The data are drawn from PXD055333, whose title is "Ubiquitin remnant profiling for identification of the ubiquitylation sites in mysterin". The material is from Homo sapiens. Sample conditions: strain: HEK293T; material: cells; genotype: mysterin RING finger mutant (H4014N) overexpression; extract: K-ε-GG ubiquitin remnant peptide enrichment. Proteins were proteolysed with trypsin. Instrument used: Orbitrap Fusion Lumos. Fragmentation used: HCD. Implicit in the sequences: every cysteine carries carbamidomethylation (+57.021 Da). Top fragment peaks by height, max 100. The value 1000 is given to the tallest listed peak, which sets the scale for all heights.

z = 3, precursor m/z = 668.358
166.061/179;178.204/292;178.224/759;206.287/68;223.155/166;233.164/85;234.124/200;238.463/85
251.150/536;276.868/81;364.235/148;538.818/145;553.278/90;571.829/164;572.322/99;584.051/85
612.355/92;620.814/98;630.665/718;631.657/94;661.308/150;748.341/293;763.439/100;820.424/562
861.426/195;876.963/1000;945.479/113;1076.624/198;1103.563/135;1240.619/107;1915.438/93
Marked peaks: 661.308 y(6), 748.341 y(7) +S, 861.426 y(8) +L, 1103.563 y(9) +K[GG], 1240.619 y(10) +H, 620.814 y(10)^2+, 820.424 y(14)^2+, 876.963 y(15)^2+ +L, 630.665 y(16)^3+ +H, 251.150 b(2) +IH, 364.235 b(3) +L, 763.439 b(7), 571.829 b(9)^2+ +HK[GG], 223.155 a(2)
Candidates: {"IHLAQSLHK[GG]LSTACPGR": "99%"}
Modifications: a diglycine remnant of ubiquitin on K9
Explained intensity: 61%
Backbone bonds with an ion: 8 of 16
Species: Homo sapiens